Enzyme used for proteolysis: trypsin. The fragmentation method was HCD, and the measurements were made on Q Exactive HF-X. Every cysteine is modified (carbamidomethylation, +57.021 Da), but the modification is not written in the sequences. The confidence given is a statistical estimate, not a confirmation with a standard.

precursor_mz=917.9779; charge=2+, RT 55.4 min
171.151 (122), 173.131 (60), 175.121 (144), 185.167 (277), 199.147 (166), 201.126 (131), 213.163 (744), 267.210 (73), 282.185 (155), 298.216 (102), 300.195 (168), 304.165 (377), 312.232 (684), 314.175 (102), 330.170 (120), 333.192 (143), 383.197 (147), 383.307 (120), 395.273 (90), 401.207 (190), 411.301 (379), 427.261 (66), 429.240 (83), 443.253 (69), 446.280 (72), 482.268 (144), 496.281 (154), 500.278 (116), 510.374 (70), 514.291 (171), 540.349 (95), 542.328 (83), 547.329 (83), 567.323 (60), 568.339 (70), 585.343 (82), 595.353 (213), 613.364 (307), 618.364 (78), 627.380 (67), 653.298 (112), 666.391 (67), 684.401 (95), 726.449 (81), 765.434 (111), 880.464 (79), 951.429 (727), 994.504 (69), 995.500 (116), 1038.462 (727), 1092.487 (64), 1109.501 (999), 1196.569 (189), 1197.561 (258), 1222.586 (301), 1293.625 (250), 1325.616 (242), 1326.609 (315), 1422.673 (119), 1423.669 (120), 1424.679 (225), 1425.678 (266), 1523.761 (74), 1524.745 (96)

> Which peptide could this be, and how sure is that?
VLSLEAIASPSNSFDER - confident, 99%

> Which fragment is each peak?
175.121	y1
304.165	y2
653.298	y5
951.429	y8
1038.462	y9
1109.501	y10
1222.586	y11
1293.625	y12
1422.673	y13
213.163	b2
300.195	b3
542.328	b5
613.364	b6
726.449	b7
282.185	b3-H2O
395.273	b4-H2O
595.353	b6-H2O
185.167	a2
173.131	internal LS-CO
201.126	internal LS
314.175	internal LEA
330.170	internal SLE
401.207	internal SLEA
427.261	internal LEAI
443.253	internal LSLE
1423.669	y13 isotope
Further peaks fit a co-eluting peptide: VLVVVESDNDFATLSAR, charge 2, m/z 917.99; its peaks: b3 312.232, y3 333.192, b4 411.301, y4 446.280, b5 510.374, y5 547.329, y6 618.364, y7 765.434, y8 880.464, y9 994.504, y11 1196.569, y12 1325.616, y13 1424.679, y14 1523.761